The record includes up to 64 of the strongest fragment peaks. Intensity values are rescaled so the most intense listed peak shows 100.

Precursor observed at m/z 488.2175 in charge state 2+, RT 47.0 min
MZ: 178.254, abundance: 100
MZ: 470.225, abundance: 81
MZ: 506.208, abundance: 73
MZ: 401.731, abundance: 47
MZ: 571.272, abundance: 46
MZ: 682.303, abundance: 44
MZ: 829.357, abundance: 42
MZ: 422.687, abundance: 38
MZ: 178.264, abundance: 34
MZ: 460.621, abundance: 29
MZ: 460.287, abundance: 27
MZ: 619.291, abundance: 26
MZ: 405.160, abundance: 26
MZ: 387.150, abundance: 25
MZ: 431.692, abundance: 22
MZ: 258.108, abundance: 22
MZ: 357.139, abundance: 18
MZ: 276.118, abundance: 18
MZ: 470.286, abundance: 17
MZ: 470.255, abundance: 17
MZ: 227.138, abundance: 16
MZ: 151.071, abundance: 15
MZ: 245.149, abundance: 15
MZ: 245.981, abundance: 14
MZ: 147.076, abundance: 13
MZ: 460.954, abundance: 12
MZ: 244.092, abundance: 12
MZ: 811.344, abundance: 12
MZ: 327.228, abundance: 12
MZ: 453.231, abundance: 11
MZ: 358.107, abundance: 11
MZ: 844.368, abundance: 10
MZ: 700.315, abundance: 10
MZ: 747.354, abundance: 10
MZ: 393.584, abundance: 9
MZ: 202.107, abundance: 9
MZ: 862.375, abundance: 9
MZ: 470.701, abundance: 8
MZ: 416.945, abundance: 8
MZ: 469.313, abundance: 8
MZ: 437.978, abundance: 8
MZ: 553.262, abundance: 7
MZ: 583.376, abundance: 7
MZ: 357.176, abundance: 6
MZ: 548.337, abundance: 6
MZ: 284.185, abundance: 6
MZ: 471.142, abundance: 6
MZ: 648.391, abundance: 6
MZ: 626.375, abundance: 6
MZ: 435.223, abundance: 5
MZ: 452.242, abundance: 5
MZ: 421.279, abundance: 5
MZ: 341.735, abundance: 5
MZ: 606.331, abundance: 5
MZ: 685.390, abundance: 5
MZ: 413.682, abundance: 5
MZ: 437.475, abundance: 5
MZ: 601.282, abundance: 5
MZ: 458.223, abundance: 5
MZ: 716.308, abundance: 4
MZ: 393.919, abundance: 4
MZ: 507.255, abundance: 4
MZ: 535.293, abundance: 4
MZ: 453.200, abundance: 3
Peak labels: {"y1+": 147.076, "int. DQ": 244.092, "y2-H2O+": 258.108, "y2+": 276.118, "b3+": 357.139, "int. DQL": 357.176, "y3-H2O+": 387.150, "y3+": 405.160, "b4-NH3+": 453.200, "int. DQLT": 458.223, "b4+": 470.225, "y4+": 506.208, "b5-H2O+": 553.262, "b5+": 571.272, "y5-H2O+": 601.282, "y5+": 619.291, "b6-H2O+": 682.303, "b6+": 700.315, "y6+": 747.354, "b7-H2O+": 811.344, "b7+": 829.357, "y7-H2O+": 844.368, "y7+": 862.375}
Match: (ac)-ADQLTEEQ
Certainty: secure
PTMs: acetylation on the N-terminus; Calculated mass: 974.4193 Da; Mass error: +1.2 ppm; Intensity explained: 47%; Bonds covered: 7 of 7; Residues whose order the peaks leave open: none

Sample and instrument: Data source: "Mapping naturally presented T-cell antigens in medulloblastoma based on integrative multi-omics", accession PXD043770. Source organism: Homo sapiens. Keep in mind that nobody digested this sample with a protease before measuring it. The mass spectrometer used was Orbitrap Fusion Lumos, with CID as the fragmentation method.